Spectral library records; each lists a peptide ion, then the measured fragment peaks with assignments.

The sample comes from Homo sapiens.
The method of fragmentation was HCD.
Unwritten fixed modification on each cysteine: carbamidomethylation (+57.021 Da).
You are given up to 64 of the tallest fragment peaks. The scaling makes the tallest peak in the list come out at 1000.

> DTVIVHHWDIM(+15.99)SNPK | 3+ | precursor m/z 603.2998
1) 110.07 : 982 = Imm-H
2) 120.08 : 224
3) 129.10 : 589 = y1-H2O
4) 130.09 : 120 = y1-NH3
5) 136.08 : 653
6) 144.07 : 561
7) 147.11 : 268 = y1
8) 159.09 : 286 = Imm-W
9) 173.13 : 226
10) 174.06 : 375
11) 175.12 : 372
12) 185.16 : 428
13) 189.09 : 840 = a2
14) 197.13 : 134
15) 199.07 : 533 = b2-H2O
16) 215.14 : 395
17) 217.08 : 643 = b2
18) 225.10 : 267
19) 226.15 : 307 = y2-H2O
20) 231.13 : 1000
21) 237.13 : 349
22) 243.13 : 270
23) 244.09 : 260
24) 244.17 : 745 = y2
25) 245.08 : 136
26) 259.13 : 660
27) 262.10 : 135
28) 270.14 : 231
29) 272.17 : 122
30) 275.13 : 281
31) 298.14 : 883 = b3-H2O
32) 316.15 : 265 = b3
33) 350.22 : 411 = internal IVH
34) 353.16 : 127
35) 399.16 : 412
36) 401.29 : 249
37) 462.23 : 236
38) 477.20 : 401
39) 486.19 : 461
40) 540.27 : 261 = y9-CH4SO 2+
41) 572.27 : 520 = y9 2+
42) 596.28 : 140
43) 597.63 : 121
44) 608.80 : 354 = y10-CH4SO 2+
45) 615.24 : 573
46) 640.79 : 656 = y10 2+
47) 658.33 : 233 = y11-CH4SO 2+
48) 690.33 : 480 = y11 2+
49) 705.36 : 231 = y6
50) 714.89 : 186
51) 715.37 : 283
52) 728.32 : 448
53) 746.87 : 694 = y12 2+
54) 756.39 : 123 = y7-CH4SO
55) 764.40 : 278 = y13-CH4SO 2+
56) 796.41 : 317 = y13 2+
57) 796.91 : 373 = y13 2+ M+1
58) 820.39 : 241 = y7
59) 929.36 : 306
60) 942.47 : 291 = y8-CH4SO
61) 946.38 : 425
62) 1006.46 : 544 = y8
63) 1079.53 : 299 = y9-CH4SO
64) 1143.52 : 365 = y9
Probability: 0.99

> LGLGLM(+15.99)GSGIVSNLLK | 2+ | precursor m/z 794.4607
1) 129.10 : 50 = y1-H2O
2) 130.09 : 60 = y1-NH3
3) 143.12 : 138 = a2
4) 147.11 : 133 = y1
5) 151.15 : 43
6) 156.02 : 38
7) 161.84 : 39
8) 171.11 : 96 = b2
9) 202.08 : 57 = internal SN
10) 205.07 : 61 = internal M(+15.99)G
11) 209.05 : 46
12) 211.18 : 214
13) 217.54 : 41
14) 228.13 : 358 = internal NL
15) 239.17 : 423
16) 260.20 : 134 = y2
17) 284.20 : 59 = b3
18) 287.17 : 51
19) 296.20 : 80
20) 300.40 : 49
21) 313.22 : 256 = a4
22) 315.17 : 119 = internal SNL
23) 341.22 : 325 = b4
24) 352.26 : 90
25) 373.28 : 59 = y3
26) 383.23 : 53
27) 386.21 : 62
28) 398.21 : 90
29) 409.28 : 75
30) 414.23 : 68 = internal IVSN
31) 424.25 : 100
32) 425.70 : 61
33) 426.31 : 284 = a5
34) 454.30 : 61 = b5
35) 487.33 : 75 = y4
36) 537.34 : 112 = b6-CH4SO
37) 574.36 : 495 = y5
38) 673.42 : 477 = y6
39) 843.53 : 402 = y8
40) 930.57 : 131 = y9
41) 987.58 : 1000 = y10
42) 1070.62 : 532 = y11-CH4SO
43) 1134.62 : 342 = y11
44) 1304.72 : 84 = y13
Probability: 0.99

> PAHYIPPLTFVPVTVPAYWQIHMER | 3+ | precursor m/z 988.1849
1) 110.07 : 278 = Imm-H
2) 120.08 : 311 = Imm-F
3) 136.08 : 112 = Imm-Y
4) 169.10 : 80 = b2
5) 169.13 : 198 = internal VP-CO
6) 175.12 : 53 = y1
7) 183.15 : 45
8) 197.13 : 165 = internal VP
9) 213.09 : 62
10) 219.09 : 51
11) 273.13 : 58 = internal HY-CO
12) 280.17 : 475 = internal PVT-H2O
13) 294.18 : 102
14) 298.18 : 171 = internal PVT
15) 301.13 : 108 = internal HY
16) 306.16 : 233 = b3
17) 308.20 : 194 = internal IPP
18) 332.16 : 85 = internal PAY
19) 351.24 : 62
20) 379.23 : 125
21) 388.71 : 45 = b7 2+
22) 391.23 : 261
23) 396.20 : 100
24) 400.16 : 264
25) 409.24 : 121 = internal PPLT
26) 414.21 : 49 = internal HYI
27) 435.20 : 66 = y3
28) 441.22 : 186 = a4
29) 469.22 : 543 = b4
30) 486.77 : 129 = b9-H2O 2+
31) 495.77 : 54 = b9 2+
32) 503.76 : 71
33) 513.24 : 123
34) 528.32 : 64
35) 538.30 : 92
36) 554.31 : 163 = a5
37) 556.31 : 171 = internal PPLTF
38) 560.30 : 129 = b10-H2O 2+
39) 564.29 : 46 = b5-H2O
40) 569.31 : 52 = b10 2+
41) 572.26 : 179 = y4
42) 582.30 : 688 = b5
43) 627.39 : 176
44) 637.37 : 66
45) 655.38 : 422 = internal PPLTFV
46) 665.82 : 127 = y10 2+
47) 679.35 : 67 = b6
48) 685.34 : 91 = y5
49) 813.40 : 118 = y6
50) 889.49 : 74 = b8
51) 934.53 : 53
52) 972.53 : 166 = b9-H2O
53) 990.54 : 128 = b9
54) 999.48 : 130 = y7
55) 1137.61 : 109 = b10
56) 1156.53 : 48
57) 1162.55 : 79 = y8
58) 1191.13 : 87 = y20 2+
59) 1233.58 : 48 = y9
60) 1236.68 : 253 = b11
61) 1330.64 : 1000 = y10
62) 1429.71 : 68 = y11
63) 1530.75 : 75 = y12
64) 1726.87 : 382 = y14
Probability: 0.99